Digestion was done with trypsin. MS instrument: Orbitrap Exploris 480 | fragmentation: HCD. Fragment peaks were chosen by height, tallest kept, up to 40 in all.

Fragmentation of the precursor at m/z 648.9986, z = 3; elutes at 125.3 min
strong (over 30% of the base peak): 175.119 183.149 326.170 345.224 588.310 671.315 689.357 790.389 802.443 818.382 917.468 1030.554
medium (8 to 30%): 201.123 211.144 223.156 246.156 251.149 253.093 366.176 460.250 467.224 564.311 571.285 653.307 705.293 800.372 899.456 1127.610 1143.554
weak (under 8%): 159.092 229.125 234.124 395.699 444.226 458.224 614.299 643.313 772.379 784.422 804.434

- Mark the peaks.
  * 175.119 = y1 +R
* 246.156 = y2 +A
* 345.224 = y3 +V
* 460.250 = y4 +D
* 588.310 = y5 +Q
* 689.357 = y6 +T
* 802.443 = y7 +L
* 917.468 = y8 +D
* 1030.554 = y9 +L
* 1127.610 = y10 +P
* 564.311 = y10²⁺
* 251.149 = b2 +LH
* 366.176 = b3 +D
* 467.224 = b4 +T
* 614.299 = b5 +F
* 671.315 = b6 +G
* 818.382 = b7 +F
* 458.224 = b8²⁺ +P
* 1143.554 = b10 +LD
* 571.285 = y5-NH3
* 784.422 = y7-H2O
* 899.456 = y8-H2O
* 653.307 = b6-H2O
* 800.372 = b7-H2O
* 223.156 = a2
* 790.389 = a7
* 183.149 = PL-CO internal
* 211.144 = PL internal
* 253.093 = HD internal
* 326.170 = PLD internal

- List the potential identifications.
  LHDTFGFPLDLTQDVAR - 0.99

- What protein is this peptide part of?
  Alanine--tRNA ligase (alaS, Q1LQ59), residues 397 to 413.

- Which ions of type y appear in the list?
  y1, y2, y3, y4, y5, y6, y7, y8, y9 and y10.

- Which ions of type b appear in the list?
  b2, b3, b4, b5, b6, b7, b8 and b10.

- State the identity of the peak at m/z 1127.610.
  m/z 1127.610 represents y10, namely the last 10 residues (PLDLTQDVAR), charge 1+.